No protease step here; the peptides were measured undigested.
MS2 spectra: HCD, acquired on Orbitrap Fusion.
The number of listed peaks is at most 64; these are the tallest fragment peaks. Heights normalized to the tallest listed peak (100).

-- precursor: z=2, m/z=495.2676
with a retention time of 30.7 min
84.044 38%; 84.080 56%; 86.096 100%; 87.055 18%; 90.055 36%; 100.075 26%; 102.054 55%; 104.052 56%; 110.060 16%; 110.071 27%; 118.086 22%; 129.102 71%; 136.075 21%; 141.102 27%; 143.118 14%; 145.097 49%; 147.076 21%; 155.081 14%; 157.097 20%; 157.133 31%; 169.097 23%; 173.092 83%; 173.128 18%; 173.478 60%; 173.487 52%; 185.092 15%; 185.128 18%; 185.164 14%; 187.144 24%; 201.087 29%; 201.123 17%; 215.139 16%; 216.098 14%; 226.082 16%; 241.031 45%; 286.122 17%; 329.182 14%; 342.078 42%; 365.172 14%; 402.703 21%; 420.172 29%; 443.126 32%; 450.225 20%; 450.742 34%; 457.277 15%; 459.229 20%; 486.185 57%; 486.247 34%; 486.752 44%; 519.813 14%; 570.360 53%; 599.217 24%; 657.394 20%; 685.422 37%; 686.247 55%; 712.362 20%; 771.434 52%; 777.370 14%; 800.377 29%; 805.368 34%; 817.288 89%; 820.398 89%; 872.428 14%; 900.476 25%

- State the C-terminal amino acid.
  That is alanine (A).

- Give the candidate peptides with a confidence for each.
  KLTNISNEA
Certainty: 0.99

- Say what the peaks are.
  y1 +A 90.055, y4 +SNE 420.172, b4 457.277, b5 +I 570.360, b6 +S 657.394, b7 +N 771.434, b8 +E 900.476, b8^2+ 450.742, y2-18 201.087, p-17^2+ 486.752, internal-LTN 329.182, immonium E-18 84.044, immonium K-17 84.080, immonium L/I 86.096, immonium N 87.055, immonium E 102.054